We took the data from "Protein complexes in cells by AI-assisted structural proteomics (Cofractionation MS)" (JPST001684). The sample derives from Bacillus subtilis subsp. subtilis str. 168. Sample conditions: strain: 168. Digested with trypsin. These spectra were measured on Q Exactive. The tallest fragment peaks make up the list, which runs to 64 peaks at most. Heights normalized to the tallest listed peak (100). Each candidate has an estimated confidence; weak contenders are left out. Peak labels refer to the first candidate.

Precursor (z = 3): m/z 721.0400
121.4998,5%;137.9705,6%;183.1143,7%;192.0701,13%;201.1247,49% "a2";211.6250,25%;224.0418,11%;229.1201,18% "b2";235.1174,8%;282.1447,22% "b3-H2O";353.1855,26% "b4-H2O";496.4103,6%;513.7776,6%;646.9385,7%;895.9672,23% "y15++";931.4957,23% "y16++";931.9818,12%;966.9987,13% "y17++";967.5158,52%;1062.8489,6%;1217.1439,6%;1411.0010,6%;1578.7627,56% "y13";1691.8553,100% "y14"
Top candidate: EVAAVLGERPDYSWTVVNR
How sure: high, 90%
Elemental formula: C96H149N27O30; Mass error: +0.8 ppm; Share of listed intensity explained: 65%; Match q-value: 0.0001; Species: Bacillus subtilis; Order not fixed by the main ion series: E1-V2, G7-R19